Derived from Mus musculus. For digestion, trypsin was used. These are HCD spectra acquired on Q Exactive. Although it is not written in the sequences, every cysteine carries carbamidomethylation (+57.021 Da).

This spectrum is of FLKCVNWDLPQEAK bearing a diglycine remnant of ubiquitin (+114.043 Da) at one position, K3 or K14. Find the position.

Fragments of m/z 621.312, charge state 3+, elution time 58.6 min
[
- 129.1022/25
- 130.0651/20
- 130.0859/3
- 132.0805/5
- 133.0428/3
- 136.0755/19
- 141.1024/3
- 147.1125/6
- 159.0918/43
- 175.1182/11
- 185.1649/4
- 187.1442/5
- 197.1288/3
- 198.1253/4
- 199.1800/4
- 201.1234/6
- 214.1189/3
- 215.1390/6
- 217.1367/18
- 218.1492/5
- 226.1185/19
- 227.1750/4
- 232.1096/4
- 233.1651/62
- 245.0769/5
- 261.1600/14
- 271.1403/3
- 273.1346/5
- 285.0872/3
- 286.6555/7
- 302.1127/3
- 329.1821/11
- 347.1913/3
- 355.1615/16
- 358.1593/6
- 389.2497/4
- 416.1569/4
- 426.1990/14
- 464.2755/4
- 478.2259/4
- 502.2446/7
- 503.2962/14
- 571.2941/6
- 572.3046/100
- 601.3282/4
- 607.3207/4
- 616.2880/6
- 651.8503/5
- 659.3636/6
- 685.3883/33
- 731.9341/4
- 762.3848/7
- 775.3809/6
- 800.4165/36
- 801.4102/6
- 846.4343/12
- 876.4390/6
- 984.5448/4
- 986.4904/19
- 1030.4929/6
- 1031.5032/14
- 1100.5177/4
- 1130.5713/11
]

Answer: K3 (FLK[GG]CVNWDLPQEAK). Localization to K3 is in line with y5 at 572.3046, y6 at 685.3883 and y7 at 800.4165; localization to K14 is not.

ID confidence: 99%
Annotated peaks: 129.1022 (y1-H2O) | 130.0859 (y1-NH3) | 133.0428 (immonium C(cam)) | 147.1125 (y1) | 159.0918 (immonium W) | 198.1253 (internal PQ-CO) | 201.1234 (y2-NH3) | 214.1189 (internal VN) | 218.1492 (y2) | 226.1185 (internal PQ) | 233.1651 (a2) | 261.1600 (b2) | 286.6555 (y5^2) | 302.1127 (internal WD) | 329.1821 (y3-H2O) | 347.1913 (y3) | 355.1615 (internal PQE) | 416.1569 (internal NWD) | 426.1990 (internal PQEA) | 502.2446 (internal K[GG]CV) | 503.2962 (b3) | 572.3046 (y5) | 616.2880 (internal K[GG]CVN) | 685.3883 (y6) | 762.3848 (b5) | 800.4165 (y7) | 876.4390 (b6) | 986.4904 (y8)